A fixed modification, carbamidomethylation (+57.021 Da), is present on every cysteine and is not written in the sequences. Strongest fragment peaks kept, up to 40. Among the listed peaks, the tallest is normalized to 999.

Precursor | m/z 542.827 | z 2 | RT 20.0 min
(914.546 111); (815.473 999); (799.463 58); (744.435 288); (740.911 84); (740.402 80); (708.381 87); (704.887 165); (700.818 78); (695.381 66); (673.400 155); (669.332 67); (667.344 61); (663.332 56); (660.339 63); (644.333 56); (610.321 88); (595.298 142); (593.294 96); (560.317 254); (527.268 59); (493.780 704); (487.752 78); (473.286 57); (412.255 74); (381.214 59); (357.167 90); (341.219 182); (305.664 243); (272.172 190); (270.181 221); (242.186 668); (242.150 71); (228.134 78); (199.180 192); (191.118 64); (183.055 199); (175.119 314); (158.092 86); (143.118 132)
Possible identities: {"[Acetyl]-KVAAISVAQR": 0.98}
Modified residues: acetylation on the N-terminus; Matched intensity: 53%; Bonds covered: 7 of 9; Protein: Probable ATP-dependent RNA helicase DHX40 (DHX40, Q8IX18); Residues: 108-117; Order taken from the database: V7-Q9
Annotated peaks: a1+ = 143.118, y1-NH3+ = 158.092, y1+ = 175.119, internal-VAA = 242.150, a2+ = 242.186, b2+ = 270.181, b3+ = 341.219, b4+ = 412.255, y4+ = 473.286, y5+ = 560.317, y6+ = 673.400, y7+ = 744.435, y8+ = 815.473, y9+ = 914.546

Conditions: Origin (species): Homo sapiens. Recorded for this sample: run type: fraction series; strain: Jurkat; material: cell lysate; extract: ubiquitinated peptides (COFRADIC enrichment); method: Q Exactive. Protease for the digest: trypsin. Fragmented using HCD.